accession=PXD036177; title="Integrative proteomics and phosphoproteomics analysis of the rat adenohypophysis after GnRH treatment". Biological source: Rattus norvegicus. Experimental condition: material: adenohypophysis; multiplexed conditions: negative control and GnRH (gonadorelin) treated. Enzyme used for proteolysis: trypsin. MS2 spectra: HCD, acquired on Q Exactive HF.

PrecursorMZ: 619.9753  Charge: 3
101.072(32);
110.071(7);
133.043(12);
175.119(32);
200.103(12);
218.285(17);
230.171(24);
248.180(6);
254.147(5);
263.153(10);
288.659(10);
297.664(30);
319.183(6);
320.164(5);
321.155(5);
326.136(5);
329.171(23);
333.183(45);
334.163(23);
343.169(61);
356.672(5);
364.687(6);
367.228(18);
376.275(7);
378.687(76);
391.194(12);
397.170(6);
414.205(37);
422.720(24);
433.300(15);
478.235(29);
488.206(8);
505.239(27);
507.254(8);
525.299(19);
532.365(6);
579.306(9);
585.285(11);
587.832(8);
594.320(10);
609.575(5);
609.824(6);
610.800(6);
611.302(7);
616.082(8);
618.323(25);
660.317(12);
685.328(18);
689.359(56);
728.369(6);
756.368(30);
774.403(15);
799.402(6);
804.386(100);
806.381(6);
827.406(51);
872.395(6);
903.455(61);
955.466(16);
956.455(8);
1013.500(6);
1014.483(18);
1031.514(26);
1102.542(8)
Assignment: [+229.1629]-HGTC[+57.0215]AAQVDALNSER - near certain, 99%
Modifications: a TMT 6/10/11-plex tag on the N-terminus and carbamidomethylation on C4 | Elemental formula: C72[13C]4H125N24[15N]O27S | Mass error: +2.1 ppm | Backbone bonds with an ion: 12 of 14 | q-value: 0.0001 | Observed mass: 1856.904 Da | Stretches of unproven order: G2-T3, S13-E14
Matched peaks: Imm-Q = 101.072, Imm-H = 110.071, Imm-C(cam) = 133.043, y1 = 175.119, int(AQ) = 200.103, tag ion = 230.171, b3-H2O++ = 254.147, b3++ = 263.153, b4-H2O++ = 334.163, b4++ = 343.169, b1 = 367.228, b5++ = 378.687, y3 = 391.194, b6++ = 414.205, b7++ = 478.235, y4-NH3 = 488.206, y4 = 505.239, y9-H2O++ = 507.254, b3 = 525.299, b9++ = 585.285, y5 = 618.323, b4 = 685.328, y6 = 689.359, a5 = 728.369, b5 = 756.368, y7 = 804.386, b6 = 827.406, y8 = 903.455, b7 = 955.466, y9-H2O = 1013.500, y9-NH3 = 1014.483, y9 = 1031.514, y10 = 1102.542